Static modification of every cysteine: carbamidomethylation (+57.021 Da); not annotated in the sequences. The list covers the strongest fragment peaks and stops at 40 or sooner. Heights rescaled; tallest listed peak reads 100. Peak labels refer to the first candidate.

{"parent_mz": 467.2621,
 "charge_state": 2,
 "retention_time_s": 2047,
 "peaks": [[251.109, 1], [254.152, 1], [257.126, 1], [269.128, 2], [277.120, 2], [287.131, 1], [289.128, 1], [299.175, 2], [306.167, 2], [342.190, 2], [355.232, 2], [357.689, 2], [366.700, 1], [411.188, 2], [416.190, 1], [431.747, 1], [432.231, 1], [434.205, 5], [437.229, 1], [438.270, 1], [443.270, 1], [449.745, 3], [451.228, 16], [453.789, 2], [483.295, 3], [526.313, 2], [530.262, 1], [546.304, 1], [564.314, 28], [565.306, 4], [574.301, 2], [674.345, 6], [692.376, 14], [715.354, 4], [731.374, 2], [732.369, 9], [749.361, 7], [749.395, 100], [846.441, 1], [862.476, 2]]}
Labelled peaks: FE internal (277.12), y2-NH3 (287.13), y7^2 (431.75), y3-NH3 (434.21), y3 (451.23), b5 (483.30), y4-H2O (546.30), y4 (564.31), y5 (692.38), y6-H2O (731.37), y6-NH3 (732.37), y6 (749.40), y7 (862.48)
Peptide: ALGQLFER
Confidence: confident
Other contenders: n/a
Modifications: none | Formula: C42H68N12O12 | Calculated mass: 932.5080 Da | Species: Caulobacter vibrioides | Measured neutral mass: 932.510 Da | Order not fixed by the main ion series: F6-R8

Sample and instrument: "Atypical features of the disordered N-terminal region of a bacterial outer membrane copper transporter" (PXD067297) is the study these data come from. The sample was taken from Caulobacter vibrioides NA1000. Recorded for this sample: strain: NA1000; medium: PYE. Proteolysis: trypsin. Source instrument: timsTOF Pro.